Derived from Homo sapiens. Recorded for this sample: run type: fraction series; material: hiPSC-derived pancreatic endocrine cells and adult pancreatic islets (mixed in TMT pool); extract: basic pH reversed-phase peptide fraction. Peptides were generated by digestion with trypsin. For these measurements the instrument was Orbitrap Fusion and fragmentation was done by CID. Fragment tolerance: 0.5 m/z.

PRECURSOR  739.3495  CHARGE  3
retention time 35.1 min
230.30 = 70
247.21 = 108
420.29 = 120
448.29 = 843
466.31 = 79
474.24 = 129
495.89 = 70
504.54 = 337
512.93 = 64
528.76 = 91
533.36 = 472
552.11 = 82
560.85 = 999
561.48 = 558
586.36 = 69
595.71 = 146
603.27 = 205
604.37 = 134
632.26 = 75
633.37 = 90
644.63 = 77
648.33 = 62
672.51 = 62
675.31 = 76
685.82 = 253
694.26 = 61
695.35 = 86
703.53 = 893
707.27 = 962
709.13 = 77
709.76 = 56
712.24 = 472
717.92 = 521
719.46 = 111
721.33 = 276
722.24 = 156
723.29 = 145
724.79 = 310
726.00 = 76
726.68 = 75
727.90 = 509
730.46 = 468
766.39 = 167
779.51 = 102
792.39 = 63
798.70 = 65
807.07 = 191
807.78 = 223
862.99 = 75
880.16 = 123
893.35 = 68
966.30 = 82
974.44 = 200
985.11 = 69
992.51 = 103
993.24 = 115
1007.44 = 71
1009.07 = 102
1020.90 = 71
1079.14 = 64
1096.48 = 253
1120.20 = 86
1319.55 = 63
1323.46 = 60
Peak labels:
* 474.24 = y4+
* 603.27 = y5+ +E
* 766.39 = y6+ +Y
* 1096.48 = y9+ +SEN
* 1323.46 = y11+ +NL
* 719.46 = y12++ +N
* 632.26 = b4+
* 779.51 = b5+ +M(+15.99)
* 1007.44 = b7+ +NN
* 560.85 = b8++ +L
* 807.78 = b12++
* 993.24 = b15++ +ENQ
* 586.36 = y5-NH3+
* 1319.55 = b10-NH3+
* 862.99 = b13-H2O++
* 533.36 = a3+
Best hit: (+229.16)-ALM(+15.99)AM(+15.99)NNLSENYENQGR - high
Modifications: a TMT 6/10/11-plex tag on the N-terminus, oxidation on M3 and oxidation on M5
Chemical formula: C87[13C]4H147N26[15N]O33S2
Calculated monoisotopic mass: 2215.0201 Da
Share of listed intensity explained: 25%
Bonds covered: 9 of 16
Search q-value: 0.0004
Protein's organism: Homo sapiens
Measured neutral mass: 2215.027 Da
Order not shown by the fragments: A1-A4, S9-N11, N14-Q15, G16-R17